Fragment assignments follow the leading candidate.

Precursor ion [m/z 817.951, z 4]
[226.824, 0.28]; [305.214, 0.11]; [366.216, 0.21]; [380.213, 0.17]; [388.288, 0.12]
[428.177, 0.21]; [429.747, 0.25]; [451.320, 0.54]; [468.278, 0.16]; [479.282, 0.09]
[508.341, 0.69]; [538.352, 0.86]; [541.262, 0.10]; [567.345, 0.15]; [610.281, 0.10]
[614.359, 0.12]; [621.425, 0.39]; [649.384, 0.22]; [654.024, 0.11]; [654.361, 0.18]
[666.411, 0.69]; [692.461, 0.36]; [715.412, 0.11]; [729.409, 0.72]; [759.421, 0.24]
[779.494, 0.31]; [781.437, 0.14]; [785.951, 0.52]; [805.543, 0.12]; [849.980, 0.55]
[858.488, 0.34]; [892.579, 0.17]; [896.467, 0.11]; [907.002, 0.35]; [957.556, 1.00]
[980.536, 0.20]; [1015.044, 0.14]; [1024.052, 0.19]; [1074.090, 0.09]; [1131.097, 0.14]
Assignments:
451.320	y1
538.352	y2
779.494	y4
468.278	b1
567.345	b2
666.411	b3
781.437	b4
896.467	b5
729.409	b7++
785.951	b8++
849.980	b9++
907.002	b10++
980.536	b11++
1024.052	b12++
1131.097	b14++
649.384	y3-NH3
1015.044	b12-H2O++
305.214	whole tag
Match: (tmtpro)-YVVDDEK(tmtpro)LQNFSVDTQLQSK(tmtpro), probability 99%
Mods: a TMTpro tag on the N-terminus, a TMTpro tag on K7 and a TMTpro tag on K20
Chemical formula: C127[13C]21H237N29[15N]6O46
Monoisotopic mass: 3267.7809 Da
Intensity explained: 53%
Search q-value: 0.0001
Measured neutral mass: 3267.775 Da
Residues whose order the peaks leave open: E6-K7, V13-D14, T15-Q16, L17-Q18

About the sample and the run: Cleaved with trypsin. These spectra were measured on Orbitrap Fusion Lumos.